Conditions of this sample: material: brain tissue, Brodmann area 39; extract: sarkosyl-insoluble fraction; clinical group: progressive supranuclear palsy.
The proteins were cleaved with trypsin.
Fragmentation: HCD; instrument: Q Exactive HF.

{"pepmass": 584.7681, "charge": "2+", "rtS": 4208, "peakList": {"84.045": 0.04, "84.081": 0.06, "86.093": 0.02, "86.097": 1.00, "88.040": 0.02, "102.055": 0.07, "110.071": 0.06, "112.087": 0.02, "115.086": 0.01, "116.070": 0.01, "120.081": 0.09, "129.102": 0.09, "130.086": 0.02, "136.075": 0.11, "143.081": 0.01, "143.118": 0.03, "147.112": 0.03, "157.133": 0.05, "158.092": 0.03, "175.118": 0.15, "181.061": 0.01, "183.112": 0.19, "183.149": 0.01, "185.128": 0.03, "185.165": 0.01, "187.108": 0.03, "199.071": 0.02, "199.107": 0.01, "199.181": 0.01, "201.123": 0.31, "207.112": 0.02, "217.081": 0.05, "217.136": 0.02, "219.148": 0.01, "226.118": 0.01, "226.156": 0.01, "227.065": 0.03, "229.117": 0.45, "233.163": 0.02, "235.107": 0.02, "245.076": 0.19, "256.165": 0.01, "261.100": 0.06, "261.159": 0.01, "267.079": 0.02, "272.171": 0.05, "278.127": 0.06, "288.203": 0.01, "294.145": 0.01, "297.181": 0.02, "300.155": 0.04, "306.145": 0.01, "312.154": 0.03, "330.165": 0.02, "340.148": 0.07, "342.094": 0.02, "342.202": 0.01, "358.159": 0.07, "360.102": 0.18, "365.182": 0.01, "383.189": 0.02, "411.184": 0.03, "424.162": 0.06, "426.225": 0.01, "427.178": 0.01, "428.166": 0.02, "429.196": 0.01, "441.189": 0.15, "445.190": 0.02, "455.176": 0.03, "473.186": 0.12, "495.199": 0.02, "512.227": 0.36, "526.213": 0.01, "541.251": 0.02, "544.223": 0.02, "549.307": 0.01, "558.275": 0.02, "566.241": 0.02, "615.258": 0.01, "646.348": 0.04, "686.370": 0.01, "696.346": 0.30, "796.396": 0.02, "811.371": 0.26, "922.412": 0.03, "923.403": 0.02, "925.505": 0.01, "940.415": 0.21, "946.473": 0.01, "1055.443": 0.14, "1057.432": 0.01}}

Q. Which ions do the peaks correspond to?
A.
| m/z | ion |
|---|---|
| 175.118 | y1 +R |
| 278.127 | y2 +C |
| 441.189 | y3 +Y |
| 512.227 | y4 +A |
| 696.346 | y6 +LA |
| 811.371 | y7 +D |
| 940.415 | y8 +E |
| 1055.443 | y9 +D |
| 229.117 | b2 +LD |
| 358.159 | b3 +E |
| 473.186 | b4 +D |
| 158.092 | y1-NH3 |
| 261.100 | y2-NH3 |
| 424.162 | y3-NH3 |
| 495.199 | y4-NH3 |
| 566.241 | y5-NH3 |
| 922.412 | y8-H2O |
| 340.148 | b3-H2O |
| 455.176 | b4-H2O |
| 201.123 | a2 |
| 330.165 | a3 |
| 445.190 | a4 |
| 115.086 | AA-CO internal |
| 143.081 | AA internal |
| 157.133 | LA-CO internal |
| 185.128 | LA internal |
| 207.112 | AY-CO internal |
| 217.081 | DE-CO internal |
| 227.065 | DE-H2O internal |
| 235.107 | AY internal |
| 245.076 | DE internal |
| 256.165 | LAA internal |
| 267.079 | YC internal |
| 300.155 | DLA internal |
| 306.145 | AAY internal |
| 342.094 | DED-H2O internal |
| 360.102 | DED internal |
| 429.196 | EDLA internal |
| 84.045 | imm E-H2O |
| 86.097 | imm L/I |
| 88.040 | imm D |
| 102.055 | imm E |
| 112.087 | imm R-NH3 |
| 136.075 | imm Y |

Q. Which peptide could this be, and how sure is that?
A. LDEDLAAYCR 99%

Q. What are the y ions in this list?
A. y1, y2, y3, y4, y6, y7, y8 and y9.

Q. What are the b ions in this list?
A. b2, b3 and b4.

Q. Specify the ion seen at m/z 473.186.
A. Assignment for m/z 473.186: b4, i.e. the first 4 residues (LDED), charge 1+.